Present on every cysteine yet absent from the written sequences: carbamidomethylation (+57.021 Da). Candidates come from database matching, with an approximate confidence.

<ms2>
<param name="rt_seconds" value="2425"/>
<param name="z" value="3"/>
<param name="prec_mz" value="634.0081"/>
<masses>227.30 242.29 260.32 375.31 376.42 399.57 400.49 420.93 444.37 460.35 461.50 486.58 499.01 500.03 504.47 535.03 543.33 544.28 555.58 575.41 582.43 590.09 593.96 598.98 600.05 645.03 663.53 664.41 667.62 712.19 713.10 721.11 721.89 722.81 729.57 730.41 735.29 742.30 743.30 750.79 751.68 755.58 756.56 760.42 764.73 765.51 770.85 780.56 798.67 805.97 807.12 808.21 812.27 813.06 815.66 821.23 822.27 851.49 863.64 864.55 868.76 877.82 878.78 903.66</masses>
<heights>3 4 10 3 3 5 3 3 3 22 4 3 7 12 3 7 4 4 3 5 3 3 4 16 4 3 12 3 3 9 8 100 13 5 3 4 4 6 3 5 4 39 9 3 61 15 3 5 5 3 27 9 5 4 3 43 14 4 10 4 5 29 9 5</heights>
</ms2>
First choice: RIERELAEAQEDSILK
P(correct): 0.99
Modifications: none
Molecular formula: C80H138N24O29
Precursor mass error: -1.9 ppm
Matched intensity: 64%
Cleavages seen: 9 of 15
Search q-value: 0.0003
Protein match: ATP synthase F(0) complex subunit e, mitochondrial (ATP5ME, Q9MYT8)
Location: 56-71
Neutral mass: 1899.002 Da
Fragment annotation: 260.32 y2 +LK; 460.35 y4 +SI; 575.41 y5 +D; 903.66 y8 +AQE; 555.58 b4; 535.03 b9++; 598.98 b10++ +Q; 663.53 b11++ +E; 721.11 b12++ +D; 764.73 b13++ +S; 821.23 b14++ +I; 877.82 b15++ +L; 807.12 y14-H2O++; 863.64 y15-H2O++; 780.56 b6-NH3; 712.19 b12-H2O++; 755.58 b13-H2O++; 461.50 y4 isotope

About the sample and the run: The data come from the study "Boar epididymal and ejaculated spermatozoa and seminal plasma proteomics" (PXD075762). Sample source (organism): Sus scrofa domesticus. The study characterises the proteomes of boar epididymal spermatozoa, ejaculated spermatozoa and seminal plasma to identify seminal plasma proteins bound to ejaculated sperm. Pooled samples from several boars were separated by SDS-PAGE into 20 gel bands each, and each band was analysed by nanoLC-MS/MS, in technical triplicate for the sperm samples. Experimental condition: strain: Pietrain; material: epididymal spermatozoa; health: mature fertile; fraction: gel band 17; extract: SDS extraction, SDS-PAGE in-gel tryptic digest. The protease here was trypsin. The spectra come from LTQ Orbitrap Velos, and fragmentation was by CID. MS2 resolution: low (0.5 m/z tolerance).